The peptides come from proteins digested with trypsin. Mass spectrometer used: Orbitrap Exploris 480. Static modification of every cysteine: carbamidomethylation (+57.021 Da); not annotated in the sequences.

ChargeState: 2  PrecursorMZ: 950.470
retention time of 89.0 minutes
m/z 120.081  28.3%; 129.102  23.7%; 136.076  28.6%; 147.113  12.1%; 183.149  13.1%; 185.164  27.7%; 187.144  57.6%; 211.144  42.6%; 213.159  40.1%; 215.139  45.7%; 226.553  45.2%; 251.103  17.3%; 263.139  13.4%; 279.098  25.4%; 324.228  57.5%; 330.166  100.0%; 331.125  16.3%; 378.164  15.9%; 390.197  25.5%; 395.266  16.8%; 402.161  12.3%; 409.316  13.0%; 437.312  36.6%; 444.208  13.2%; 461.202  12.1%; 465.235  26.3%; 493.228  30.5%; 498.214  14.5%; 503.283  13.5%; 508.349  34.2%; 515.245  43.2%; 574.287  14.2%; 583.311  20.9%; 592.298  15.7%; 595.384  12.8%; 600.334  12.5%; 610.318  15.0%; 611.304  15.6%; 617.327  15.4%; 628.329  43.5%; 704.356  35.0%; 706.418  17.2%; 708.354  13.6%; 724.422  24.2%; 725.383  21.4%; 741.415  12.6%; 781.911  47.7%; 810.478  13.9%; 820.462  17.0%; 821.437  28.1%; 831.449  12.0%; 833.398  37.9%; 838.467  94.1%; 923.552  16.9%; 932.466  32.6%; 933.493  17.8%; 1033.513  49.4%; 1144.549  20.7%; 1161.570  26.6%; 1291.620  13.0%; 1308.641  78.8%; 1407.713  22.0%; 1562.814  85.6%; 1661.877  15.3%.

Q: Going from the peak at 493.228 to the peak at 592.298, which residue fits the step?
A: The distance between the peaks is 99.070, which fits the residue mass of valine (V), 99.068.

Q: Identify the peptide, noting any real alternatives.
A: TLDYVFQTVESNINEK [99%]

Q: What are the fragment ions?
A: imm F at 120.081, y1-H2O at 129.102, imm Y at 136.076, y1 at 147.113, a2 at 187.144, b2 at 215.139, b3 at 330.166, int(ESN) at 331.125, int(DYV) at 378.164, y3 at 390.197, int(ESNI) at 444.208, a4 at 465.235, b4 at 493.228, y4 at 503.283, b5-H2O at 574.287, b5 at 592.298, y5 at 617.327, y6 at 704.356, y7 at 833.398, y8 at 932.466, y9 at 1033.513, y10-NH3 at 1144.549, y10 at 1161.570, y11-NH3 at 1291.620, y11 at 1308.641, y12 at 1407.713

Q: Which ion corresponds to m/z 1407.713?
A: The m/z 1407.713 peak is y12, meaning the last 12 residues (VFQTVESNINEK), charge 1+.

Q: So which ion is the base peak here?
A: mz=330.166; ion=b3; description=the first 3 residues (TLD), charge 1+